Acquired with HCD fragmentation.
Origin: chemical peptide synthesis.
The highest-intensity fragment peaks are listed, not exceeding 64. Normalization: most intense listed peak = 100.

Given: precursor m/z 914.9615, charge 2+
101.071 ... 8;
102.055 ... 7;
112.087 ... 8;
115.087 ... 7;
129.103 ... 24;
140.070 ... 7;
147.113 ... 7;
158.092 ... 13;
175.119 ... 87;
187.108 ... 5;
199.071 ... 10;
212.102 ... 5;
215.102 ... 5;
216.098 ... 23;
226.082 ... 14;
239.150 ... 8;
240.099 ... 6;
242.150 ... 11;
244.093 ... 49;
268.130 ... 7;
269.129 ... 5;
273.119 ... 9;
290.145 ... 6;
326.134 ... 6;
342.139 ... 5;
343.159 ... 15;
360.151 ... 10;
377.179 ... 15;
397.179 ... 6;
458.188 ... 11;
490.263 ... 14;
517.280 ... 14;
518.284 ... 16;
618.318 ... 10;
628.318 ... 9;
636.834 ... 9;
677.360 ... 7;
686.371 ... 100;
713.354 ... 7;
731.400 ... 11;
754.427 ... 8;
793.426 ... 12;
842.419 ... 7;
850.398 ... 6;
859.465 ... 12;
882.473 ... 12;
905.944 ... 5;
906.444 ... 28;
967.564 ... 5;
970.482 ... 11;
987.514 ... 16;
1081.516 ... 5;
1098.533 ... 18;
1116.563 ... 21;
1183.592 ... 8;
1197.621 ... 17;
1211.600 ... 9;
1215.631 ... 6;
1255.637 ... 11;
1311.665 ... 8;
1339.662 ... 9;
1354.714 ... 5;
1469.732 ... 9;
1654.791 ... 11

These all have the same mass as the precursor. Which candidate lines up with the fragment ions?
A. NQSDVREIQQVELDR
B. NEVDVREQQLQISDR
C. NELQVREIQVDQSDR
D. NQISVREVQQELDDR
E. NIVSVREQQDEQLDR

Answer: B
b and y ions matched: 3 for A, 20 for B, 6 for C, 4 for D and 3 for E.

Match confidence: secure, 99%
Assignments:
ion	m/z
y11(2+)	686.371
y1	175.119
b2	244.093
precursor-17(2+)	906.444
a2	216.098
y9	1116.563
b9	1098.533
y8	987.514
b3	343.159
y3	377.179
b2-18	226.082
y4	490.263
y1-17	158.092
y13(2+)	793.426
y7	859.465
b4	458.188
y6	731.400
y8-17	970.482
int(QL)	242.150
y10-17	1255.637
b14	1654.791
y5	618.318
y3-17	360.151
y12-17	1469.732
y2-17	273.119
b11	1339.662
y10-17(2+)	628.318
b10	1211.600
y10(2+)	636.834
immonium Q	101.071
immonium R-17	112.087
a11	1311.665
b6	713.354
y11-18(2+)	677.360
immonium E	102.055
b3-17	326.134
y2	290.145
int(VD)	215.102
precursor-18(2+)	905.944
y11-17	1354.714
int(VD-28)	187.108